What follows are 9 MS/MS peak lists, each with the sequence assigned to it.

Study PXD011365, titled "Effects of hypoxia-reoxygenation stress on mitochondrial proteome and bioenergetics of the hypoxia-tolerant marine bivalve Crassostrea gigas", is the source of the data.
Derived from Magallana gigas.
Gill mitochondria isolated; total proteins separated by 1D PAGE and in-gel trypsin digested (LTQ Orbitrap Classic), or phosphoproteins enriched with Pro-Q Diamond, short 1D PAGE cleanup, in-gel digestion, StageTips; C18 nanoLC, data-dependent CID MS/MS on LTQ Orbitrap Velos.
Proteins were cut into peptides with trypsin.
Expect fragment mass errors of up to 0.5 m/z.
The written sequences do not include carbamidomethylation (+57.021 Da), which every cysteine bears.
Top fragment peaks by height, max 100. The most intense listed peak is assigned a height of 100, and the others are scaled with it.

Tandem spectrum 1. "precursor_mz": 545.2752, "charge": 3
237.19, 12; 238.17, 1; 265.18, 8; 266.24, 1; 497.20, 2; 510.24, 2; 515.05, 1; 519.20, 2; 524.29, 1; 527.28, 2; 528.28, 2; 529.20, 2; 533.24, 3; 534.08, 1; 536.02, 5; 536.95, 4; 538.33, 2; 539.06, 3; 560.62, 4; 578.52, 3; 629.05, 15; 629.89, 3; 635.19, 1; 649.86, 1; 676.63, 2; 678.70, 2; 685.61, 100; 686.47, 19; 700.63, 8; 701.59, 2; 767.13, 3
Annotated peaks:
| m/z | ion |
|---|---|
| 578.52 | y9 2+ |
| 629.05 | y10 2+ +T |
| 685.61 | y11 2+ +I |
| 767.13 | y12 2+ +Y |
| 265.18 | b2 +TY |
| 237.19 | a2 |
Peptide candidates:
- TYITYNMTEELKK, 0.90

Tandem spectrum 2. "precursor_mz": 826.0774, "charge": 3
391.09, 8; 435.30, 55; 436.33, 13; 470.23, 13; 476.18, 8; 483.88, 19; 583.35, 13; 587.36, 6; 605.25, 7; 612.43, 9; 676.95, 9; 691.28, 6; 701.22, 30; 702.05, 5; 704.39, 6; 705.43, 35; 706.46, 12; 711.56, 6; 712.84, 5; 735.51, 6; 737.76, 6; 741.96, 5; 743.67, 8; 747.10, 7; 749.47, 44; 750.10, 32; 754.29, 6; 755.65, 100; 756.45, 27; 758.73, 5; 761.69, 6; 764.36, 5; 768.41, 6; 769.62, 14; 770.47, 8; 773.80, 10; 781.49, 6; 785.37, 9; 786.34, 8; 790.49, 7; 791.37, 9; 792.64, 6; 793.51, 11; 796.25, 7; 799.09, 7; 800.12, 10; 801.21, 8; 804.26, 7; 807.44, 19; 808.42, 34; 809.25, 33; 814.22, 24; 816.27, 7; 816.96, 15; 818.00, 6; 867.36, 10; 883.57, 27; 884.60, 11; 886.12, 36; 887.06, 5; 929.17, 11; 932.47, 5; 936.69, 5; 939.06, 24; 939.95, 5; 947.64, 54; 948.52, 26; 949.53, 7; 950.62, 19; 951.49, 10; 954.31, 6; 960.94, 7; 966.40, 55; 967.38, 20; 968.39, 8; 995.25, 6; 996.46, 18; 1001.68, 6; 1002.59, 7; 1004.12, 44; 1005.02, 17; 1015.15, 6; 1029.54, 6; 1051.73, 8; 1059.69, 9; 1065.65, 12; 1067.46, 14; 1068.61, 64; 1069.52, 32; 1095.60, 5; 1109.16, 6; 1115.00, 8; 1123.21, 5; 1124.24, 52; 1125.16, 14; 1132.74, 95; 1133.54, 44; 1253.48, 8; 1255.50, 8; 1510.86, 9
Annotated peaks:
| m/z | ion |
|---|---|
| 476.18 | y4 |
| 605.25 | y5 +E |
| 768.41 | y6 +Y |
| 435.30 | y7 2+ +T |
| 966.40 | y8 +P |
| 483.88 | y8 2+ |
| 1095.60 | y9 +E |
| 612.43 | y10 2+ +K |
| 676.95 | y11 2+ +E |
| 705.43 | y12 2+ +G |
| 883.57 | y15 2+ +DQI |
| 947.64 | y16 2+ +Q |
| 1004.12 | y17 2+ +I |
| 1068.61 | y18 2+ +E |
| 1132.74 | y19 2+ +Q |
| 470.23 | b4 |
| 583.35 | b5 +I |
| 711.56 | b6 +Q |
| 1067.46 | b9 +DQI |
| 691.28 | b12 2+ +GEK |
| 1510.86 | b13 +E |
| 587.36 | y5-H2O |
| 816.96 | y14-H2O 2+ |
| 1059.69 | y18-H2O 2+ |
| 808.42 | b7-H2O |
| 755.65 | y19 3+ or b13 2+ |
| 967.38 | y8 iso1 |
Peptide candidates:
- VIQEIQDQIGEKEPTYENTNK, 0.99
From protein: Uncharacterized protein (A0A8W8KSV2)

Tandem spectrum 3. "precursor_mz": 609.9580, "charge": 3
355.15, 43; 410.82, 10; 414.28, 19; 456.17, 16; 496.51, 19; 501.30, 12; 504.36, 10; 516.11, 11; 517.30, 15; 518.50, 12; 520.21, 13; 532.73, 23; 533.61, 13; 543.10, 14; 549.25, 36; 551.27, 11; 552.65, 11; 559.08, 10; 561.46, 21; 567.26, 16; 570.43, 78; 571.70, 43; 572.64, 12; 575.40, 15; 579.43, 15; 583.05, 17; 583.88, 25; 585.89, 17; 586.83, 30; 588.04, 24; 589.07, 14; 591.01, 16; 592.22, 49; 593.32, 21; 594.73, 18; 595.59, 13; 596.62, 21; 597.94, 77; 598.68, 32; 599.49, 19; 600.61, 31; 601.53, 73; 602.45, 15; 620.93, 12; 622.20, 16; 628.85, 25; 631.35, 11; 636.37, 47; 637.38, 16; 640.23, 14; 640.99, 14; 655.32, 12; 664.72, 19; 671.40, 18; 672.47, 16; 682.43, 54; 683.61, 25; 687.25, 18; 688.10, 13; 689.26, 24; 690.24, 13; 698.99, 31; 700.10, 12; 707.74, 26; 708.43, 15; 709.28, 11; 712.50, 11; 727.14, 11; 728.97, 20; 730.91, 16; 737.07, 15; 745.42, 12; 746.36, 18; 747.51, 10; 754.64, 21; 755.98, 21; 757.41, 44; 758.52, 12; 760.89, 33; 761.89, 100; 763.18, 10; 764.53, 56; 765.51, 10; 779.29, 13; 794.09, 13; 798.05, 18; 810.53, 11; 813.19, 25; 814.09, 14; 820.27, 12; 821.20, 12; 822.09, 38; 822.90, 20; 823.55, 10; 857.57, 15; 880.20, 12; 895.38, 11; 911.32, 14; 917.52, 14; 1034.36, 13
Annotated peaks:
| m/z | ion |
|---|---|
| 549.25 | y5 |
| 636.37 | y6 +S |
| 911.32 | y8 +FQ |
| 456.17 | y8 2+ |
| 570.43 | y10 2+ +PM |
| 620.93 | y11 2+ +T |
| 822.09 | y15 2+ |
| 857.57 | y16 2+ +A |
| 414.28 | b4 |
| 501.30 | b5 +S |
| 689.26 | b7 +ST |
| 532.73 | b10 2+ +PMF |
| 640.23 | b12 2+ +QS |
| 798.05 | b15 2+ +PAF |
| 764.53 | y14 2+ or y7 |
| 637.38 | y6 iso1 |
| 690.24 | b7 iso1 |
Peptide candidates:
- NADISSTPMFQSPAFSK, 0.99
From protein: Poly [ADP-ribose] polymerase (A0A8W8IRG6)

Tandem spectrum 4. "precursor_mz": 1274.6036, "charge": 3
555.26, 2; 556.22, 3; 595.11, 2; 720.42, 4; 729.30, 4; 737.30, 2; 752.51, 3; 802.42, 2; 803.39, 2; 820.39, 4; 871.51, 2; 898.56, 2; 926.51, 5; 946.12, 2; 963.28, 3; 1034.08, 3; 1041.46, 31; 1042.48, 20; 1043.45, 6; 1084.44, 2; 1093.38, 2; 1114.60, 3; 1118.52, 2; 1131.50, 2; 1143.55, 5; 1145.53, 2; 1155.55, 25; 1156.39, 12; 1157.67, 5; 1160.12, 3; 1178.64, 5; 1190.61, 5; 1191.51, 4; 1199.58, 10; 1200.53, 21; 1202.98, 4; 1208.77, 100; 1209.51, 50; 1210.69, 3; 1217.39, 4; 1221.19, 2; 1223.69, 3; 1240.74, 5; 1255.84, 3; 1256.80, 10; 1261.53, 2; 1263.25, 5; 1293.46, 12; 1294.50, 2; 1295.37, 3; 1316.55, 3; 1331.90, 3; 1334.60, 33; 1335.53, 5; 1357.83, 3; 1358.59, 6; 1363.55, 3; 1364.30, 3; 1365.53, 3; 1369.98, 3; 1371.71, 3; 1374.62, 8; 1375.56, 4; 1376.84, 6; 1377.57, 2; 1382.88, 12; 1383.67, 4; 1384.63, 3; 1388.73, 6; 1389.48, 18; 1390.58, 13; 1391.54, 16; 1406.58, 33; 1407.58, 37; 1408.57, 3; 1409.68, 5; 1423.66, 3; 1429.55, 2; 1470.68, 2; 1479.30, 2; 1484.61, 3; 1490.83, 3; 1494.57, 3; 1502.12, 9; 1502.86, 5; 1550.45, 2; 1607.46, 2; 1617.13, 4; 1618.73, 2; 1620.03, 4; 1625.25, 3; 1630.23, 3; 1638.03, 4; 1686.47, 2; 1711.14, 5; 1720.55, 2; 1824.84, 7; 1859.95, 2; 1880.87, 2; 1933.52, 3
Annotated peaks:
| m/z | ion |
|---|---|
| 729.30 | y5 |
| 1041.46 | y8 +PNT |
| 1155.55 | y9 +N |
| 1160.12 | y19 2+ |
| 1208.77 | y20 2+ +P |
| 1357.83 | y23 2+ +NAL |
| 1502.12 | y25 2+ +CQ |
| 820.39 | b7 |
| 1293.46 | b11 |
| 1406.58 | b12 +L |
| 1334.60 | b23 2+ |
| 1391.54 | b24 2+ +N |
| 1199.58 | y20-H2O 2+ |
| 1200.53 | y20-NH3 2+ |
| 1256.80 | y21-NH3 2+ |
| 556.22 | b5-H2O |
| 1389.48 | b12-NH3 |
| 1042.48 | y8 iso1 |
| 1156.39 | y9 iso1 |
| 1294.50 | b11 iso1 |
| 1390.58 | b12-NH3 iso1 |
Peptide candidates:
- ETITEFVCQNALPNQSTYELTNLNPNTYYEVR, 0.90

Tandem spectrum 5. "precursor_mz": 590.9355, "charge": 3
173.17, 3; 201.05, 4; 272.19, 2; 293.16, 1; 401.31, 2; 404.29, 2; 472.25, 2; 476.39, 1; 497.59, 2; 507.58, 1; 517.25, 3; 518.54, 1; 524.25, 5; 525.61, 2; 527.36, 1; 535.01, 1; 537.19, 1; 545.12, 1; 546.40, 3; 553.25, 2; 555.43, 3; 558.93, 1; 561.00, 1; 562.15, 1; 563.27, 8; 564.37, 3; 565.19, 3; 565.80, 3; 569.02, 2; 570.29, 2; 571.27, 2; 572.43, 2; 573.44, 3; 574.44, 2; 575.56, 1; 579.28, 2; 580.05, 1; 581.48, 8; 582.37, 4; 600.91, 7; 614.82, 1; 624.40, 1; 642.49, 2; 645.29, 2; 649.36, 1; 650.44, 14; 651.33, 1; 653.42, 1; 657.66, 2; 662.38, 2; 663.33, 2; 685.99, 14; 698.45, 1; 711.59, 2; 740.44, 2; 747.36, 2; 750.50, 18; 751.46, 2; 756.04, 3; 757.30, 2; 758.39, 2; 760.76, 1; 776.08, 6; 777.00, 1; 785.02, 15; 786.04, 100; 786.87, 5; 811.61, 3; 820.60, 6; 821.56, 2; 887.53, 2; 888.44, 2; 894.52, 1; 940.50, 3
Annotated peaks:
| m/z | ion |
|---|---|
| 581.48 | y4 |
| 565.19 | y9 2+ |
| 600.91 | y10 2+ +A |
| 650.44 | y11 2+ +V |
| 685.99 | y12 2+ +A |
| 750.50 | y13 2+ +E |
| 786.04 | y14 2+ +A |
| 201.05 | b2 +SL |
| 272.19 | b3 +A |
| 563.27 | y4-H2O |
| 173.17 | a2 |
Peptide candidates:
- SLAEAVADECSGDYKR, 0.99

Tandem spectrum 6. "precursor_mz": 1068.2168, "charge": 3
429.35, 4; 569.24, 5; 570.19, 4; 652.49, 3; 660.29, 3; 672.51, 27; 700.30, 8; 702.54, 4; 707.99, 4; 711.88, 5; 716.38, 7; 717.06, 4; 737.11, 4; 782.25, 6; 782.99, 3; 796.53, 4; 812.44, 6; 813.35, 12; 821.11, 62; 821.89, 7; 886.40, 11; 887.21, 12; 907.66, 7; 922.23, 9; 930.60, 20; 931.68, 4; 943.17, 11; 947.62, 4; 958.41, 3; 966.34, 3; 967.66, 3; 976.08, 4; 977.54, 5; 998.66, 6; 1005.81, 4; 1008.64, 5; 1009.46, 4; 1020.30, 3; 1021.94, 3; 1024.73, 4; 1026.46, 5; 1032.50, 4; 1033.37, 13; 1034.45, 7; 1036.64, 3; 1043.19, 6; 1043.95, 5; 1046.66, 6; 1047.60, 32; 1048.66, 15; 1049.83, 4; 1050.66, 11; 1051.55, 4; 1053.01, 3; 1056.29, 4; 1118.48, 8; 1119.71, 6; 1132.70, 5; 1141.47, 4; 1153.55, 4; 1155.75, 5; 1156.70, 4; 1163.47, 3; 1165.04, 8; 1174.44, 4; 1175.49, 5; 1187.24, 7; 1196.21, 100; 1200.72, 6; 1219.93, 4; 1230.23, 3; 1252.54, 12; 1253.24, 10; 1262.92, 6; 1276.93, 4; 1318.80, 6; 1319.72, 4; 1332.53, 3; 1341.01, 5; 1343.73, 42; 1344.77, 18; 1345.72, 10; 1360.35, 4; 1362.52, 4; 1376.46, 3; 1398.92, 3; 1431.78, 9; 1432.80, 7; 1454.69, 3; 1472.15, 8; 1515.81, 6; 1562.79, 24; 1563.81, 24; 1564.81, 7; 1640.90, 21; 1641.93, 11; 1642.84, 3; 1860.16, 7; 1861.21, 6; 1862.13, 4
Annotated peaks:
| m/z | ion |
|---|---|
| 652.49 | y5 |
| 1047.60 | y9 |
| 1343.73 | y12 +PQA |
| 672.51 | y12 2+ |
| 1640.90 | y15 +PAE |
| 821.11 | y15 2+ |
| 886.40 | y16 2+ +M |
| 943.17 | y17 2+ +L |
| 1008.64 | b9 |
| 1155.75 | b10 +F |
| 1318.80 | b11 +Y |
| 1431.78 | b12 +L |
| 716.38 | b12 2+ |
| 1562.79 | b13 +M |
| 930.60 | b16 2+ +PAE |
| 1043.19 | b18 2+ +PQ |
| 1009.46 | b9 iso1 |
| 1048.66 | y9 iso1 |
| 1156.70 | b10 iso1 |
| 1319.72 | b11 iso1 |
| 1344.77 | y12 iso1 |
| 1432.80 | b12 iso1 |
| 1563.81 | b13 iso1 |
| 1641.93 | y15 iso1 |
Peptide candidates:
- IVNKDPNNLFYLMPAEPQAPANLQYVSR, 0.90
From protein: Cadherin-23 (CGI_10025805, K1PXB6)

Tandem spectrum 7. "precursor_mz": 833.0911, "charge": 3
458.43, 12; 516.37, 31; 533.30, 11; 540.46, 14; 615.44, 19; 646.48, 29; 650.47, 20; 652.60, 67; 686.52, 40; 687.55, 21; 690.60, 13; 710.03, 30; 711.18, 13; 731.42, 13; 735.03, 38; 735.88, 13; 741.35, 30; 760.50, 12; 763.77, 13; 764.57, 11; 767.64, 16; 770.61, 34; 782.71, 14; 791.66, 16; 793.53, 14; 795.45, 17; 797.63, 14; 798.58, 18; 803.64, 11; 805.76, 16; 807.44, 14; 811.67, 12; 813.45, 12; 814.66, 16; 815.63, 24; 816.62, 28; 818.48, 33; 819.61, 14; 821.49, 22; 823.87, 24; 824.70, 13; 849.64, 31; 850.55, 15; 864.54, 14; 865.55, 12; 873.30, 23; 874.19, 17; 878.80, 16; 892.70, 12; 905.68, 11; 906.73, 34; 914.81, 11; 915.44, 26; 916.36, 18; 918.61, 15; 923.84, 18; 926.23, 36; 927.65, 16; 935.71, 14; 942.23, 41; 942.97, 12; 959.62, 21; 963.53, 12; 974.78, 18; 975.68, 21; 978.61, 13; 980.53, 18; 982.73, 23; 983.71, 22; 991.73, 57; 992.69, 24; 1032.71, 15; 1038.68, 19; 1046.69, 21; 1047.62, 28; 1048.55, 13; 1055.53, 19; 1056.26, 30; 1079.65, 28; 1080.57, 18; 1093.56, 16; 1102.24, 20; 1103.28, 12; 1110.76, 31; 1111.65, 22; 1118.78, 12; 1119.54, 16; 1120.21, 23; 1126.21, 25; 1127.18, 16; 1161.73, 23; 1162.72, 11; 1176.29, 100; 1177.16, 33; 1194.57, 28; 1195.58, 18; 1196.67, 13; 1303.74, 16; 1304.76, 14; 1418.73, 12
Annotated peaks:
| m/z | ion |
|---|---|
| 516.37 | y4 |
| 615.44 | y5 +V |
| 686.52 | y6 +A |
| 849.64 | y7 +Y |
| 978.61 | y8 +E |
| 1093.56 | y9 +D |
| 1303.74 | y11 +PI |
| 652.60 | y11 2+ |
| 1418.73 | y12 +D |
| 710.03 | y12 2+ |
| 980.53 | b8 |
| 1079.65 | b9 +V |
| 540.46 | b9 2+ |
| 1194.57 | b10 +D |
| 646.48 | b11 2+ +P |
| 760.50 | b13 2+ +ID |
| 942.23 | b16 2+ +EYA |
| 991.73 | b17 2+ +V |
| 1055.53 | b18 2+ +Q |
| 1119.54 | b19 2+ +Q |
| 1176.29 | b20 2+ +L |
| 1110.76 | b19-H2O 2+ |
| 906.73 | y15 2+ or b15 2+ |
| 687.55 | y6 iso1 |
| 850.55 | y7 iso1 |
| 1080.57 | b9 iso1 |
| 1195.58 | b10 iso1 |
| 1304.76 | y11 iso1 |
Peptide candidates:
- RGMEVIYMVDPIDEYAVQQLK, 0.90

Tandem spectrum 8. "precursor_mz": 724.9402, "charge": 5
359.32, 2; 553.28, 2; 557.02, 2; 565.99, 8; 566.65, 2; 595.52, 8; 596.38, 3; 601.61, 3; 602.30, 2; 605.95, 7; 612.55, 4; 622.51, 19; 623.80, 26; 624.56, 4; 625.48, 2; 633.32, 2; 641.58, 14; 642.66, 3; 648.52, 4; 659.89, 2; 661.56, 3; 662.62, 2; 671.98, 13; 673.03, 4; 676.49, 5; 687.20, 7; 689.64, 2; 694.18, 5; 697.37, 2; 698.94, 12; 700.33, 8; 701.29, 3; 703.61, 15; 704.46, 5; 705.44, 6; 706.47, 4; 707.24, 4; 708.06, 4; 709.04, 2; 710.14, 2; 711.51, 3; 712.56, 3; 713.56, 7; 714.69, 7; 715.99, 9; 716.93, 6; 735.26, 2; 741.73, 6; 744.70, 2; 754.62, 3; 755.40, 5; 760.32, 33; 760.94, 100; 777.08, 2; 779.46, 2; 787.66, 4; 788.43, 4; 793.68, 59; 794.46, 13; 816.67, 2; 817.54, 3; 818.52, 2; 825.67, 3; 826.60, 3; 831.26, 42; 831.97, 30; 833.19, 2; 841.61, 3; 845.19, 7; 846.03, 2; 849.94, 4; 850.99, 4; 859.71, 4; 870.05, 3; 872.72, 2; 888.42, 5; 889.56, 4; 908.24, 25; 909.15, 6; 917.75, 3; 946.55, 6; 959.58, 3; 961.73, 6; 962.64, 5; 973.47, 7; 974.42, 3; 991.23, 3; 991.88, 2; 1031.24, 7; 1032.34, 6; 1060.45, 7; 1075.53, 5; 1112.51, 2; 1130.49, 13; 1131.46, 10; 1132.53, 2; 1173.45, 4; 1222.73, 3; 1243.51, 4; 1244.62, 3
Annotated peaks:
| m/z | ion |
|---|---|
| 831.97 | y15 2+ |
| 641.58 | y18 3+ +SGD |
| 703.61 | y19 3+ +W |
| 760.32 | y21 3+ +GN |
| 793.68 | y22 3+ +V |
| 831.26 | y23 3+ +L |
| 1130.49 | b10 |
| 1243.51 | b11 +L |
| 622.51 | b11 2+ |
| 671.98 | b12 2+ +V |
| 1131.46 | b10 iso1 |
| 1244.62 | b11 iso1 |
Peptide candidates:
- ILNCQDDDGVLVGNWSGDYSDGKKPTHWTGSAK, 0.99

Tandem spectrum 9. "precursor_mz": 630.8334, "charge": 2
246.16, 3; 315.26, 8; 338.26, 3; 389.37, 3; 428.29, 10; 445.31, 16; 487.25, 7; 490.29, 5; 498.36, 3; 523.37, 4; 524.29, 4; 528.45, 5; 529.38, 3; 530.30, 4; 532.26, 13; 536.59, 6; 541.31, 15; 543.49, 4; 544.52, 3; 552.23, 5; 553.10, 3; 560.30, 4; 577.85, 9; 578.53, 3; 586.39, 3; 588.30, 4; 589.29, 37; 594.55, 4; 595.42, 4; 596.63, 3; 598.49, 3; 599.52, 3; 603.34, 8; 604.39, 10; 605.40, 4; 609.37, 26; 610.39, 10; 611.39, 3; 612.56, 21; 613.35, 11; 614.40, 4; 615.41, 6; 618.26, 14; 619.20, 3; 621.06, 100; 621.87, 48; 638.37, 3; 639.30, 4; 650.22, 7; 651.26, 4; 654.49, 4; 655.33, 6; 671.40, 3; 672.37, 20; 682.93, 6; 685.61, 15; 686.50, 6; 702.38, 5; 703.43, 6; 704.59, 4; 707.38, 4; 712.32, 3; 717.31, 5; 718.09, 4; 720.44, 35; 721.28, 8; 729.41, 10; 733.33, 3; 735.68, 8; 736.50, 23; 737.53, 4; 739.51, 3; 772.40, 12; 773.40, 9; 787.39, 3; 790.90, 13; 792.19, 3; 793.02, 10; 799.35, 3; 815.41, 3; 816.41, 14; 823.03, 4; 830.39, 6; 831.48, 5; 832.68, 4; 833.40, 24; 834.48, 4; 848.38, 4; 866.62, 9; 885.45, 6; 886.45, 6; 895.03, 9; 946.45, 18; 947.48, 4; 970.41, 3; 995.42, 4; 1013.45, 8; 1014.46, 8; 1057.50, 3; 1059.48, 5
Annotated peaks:
| m/z | ion |
|---|---|
| 445.31 | y5 |
| 532.26 | y6 +S |
| 589.29 | y7 +G |
| 720.44 | y8 +M |
| 833.40 | y9 +L |
| 946.45 | y10 +I |
| 428.29 | b4 |
| 541.31 | b5 +L |
| 672.37 | b6 +M |
| 729.41 | b7 +G |
| 816.41 | b8 +S |
| 970.41 | b10 +PG |
| 1057.50 | b11 +S |
| 702.38 | y8-H2O |
| 815.41 | y9-H2O |
| 523.37 | b5-H2O |
| 655.33 | b6-NH3 |
| 712.32 | b7-NH3 |
| 799.35 | b8-NH3 |
| 721.28 | y8 iso1 |
| 834.48 | y9 iso1 |
| 947.48 | y10 iso1 |
Peptide candidates:
- SNIILMGSPGSGK, 0.99